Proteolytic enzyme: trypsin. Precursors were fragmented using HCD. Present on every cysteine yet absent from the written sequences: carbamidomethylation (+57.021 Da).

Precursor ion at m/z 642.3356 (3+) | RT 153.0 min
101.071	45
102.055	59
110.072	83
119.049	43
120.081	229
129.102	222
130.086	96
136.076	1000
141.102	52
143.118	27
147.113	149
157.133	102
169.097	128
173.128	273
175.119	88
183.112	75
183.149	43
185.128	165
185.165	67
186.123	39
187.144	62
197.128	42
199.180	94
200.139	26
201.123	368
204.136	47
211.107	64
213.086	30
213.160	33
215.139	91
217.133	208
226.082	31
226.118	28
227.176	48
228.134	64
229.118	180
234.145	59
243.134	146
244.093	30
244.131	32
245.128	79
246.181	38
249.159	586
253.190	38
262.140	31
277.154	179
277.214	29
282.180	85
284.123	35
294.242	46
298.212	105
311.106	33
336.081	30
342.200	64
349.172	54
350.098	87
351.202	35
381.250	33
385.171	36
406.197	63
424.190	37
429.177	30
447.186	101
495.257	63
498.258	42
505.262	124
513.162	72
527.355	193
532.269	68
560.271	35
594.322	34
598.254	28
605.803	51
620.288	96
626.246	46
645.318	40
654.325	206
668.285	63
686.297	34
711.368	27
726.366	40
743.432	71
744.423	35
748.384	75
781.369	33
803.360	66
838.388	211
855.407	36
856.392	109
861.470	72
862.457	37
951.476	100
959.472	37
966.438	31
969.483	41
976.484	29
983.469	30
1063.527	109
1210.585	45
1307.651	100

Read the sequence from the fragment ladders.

Given a precursor m/z of 642.3356 and a charge of 3+, the neutral mass equals 1923.985 Da.

From a start of water plus a proton (19.018), the y ions read from the C-terminal end:
y1 147.113: +128.095 = K
y2 262.140: +115.027 = D
y3 349.172: +87.032 = S
y 620.288: +271.116 = a gap that may be D + R (this step gives no order)
y 748.384: +128.096 = K
y 861.470: +113.086 = L/I
y 976.484: +115.014 = D
y 1063.527: +87.043 = S
y 1210.585: +147.058 = F
y 1307.651: +97.066 = P
From the end of the y ladder to the whole peptide (MH+): 617.34 = an open gap

b fragments, read from the N-terminus, starting with one proton (1.007):
b2 277.154: +276.147 = a gap that may be L/I + Y (this step gives no order)
b3 406.197: +129.043 = E
b4 505.262: +99.065 = V
b 862.457: +357.195 = an open gap

The complement of y 1307.651 lies 113.09 from b 505.262: L/I

These steps get as far as [276.147 Da]EVLPFSDLK[271.116 Da]SDK, leaving the gaps open. Leu and Ile weigh the same, so both are written L.

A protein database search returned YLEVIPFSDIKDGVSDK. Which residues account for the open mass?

The gap of 276.147 is YL, calculated 276.147.
The gap of 271.116 is DGV, calculated 271.117.
The peptide's calculated mass is 1923.983 Da.

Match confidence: secure, 99%
Fragment assignments: y1 +K = 147.113, y2 +D = 262.140, y3 +S = 349.172, y6 +DGV = 620.288, y7 +K = 748.384, y8 +I = 861.470, y9 +D = 976.484, y10 +S = 1063.527, y10(2+) = 532.269, y11 +F = 1210.585, y11(2+) = 605.803, y12 +P = 1307.651, y12(2+) = 654.325, b2 +YL = 277.154, b3 +E = 406.197, b4 +V = 505.262, b7 +IPF = 862.457, y1-H2O = 129.102, y1-NH3 = 130.086, y2-H2O = 244.131, y9-NH3 = 959.472, y12-H2O(2+) = 645.318, a2 = 249.159, int. LEV = 342.200, int. PFSD = 447.186, int. PFSDI = 560.271, imm. E = 102.055, imm. F = 120.081, imm. Y = 136.076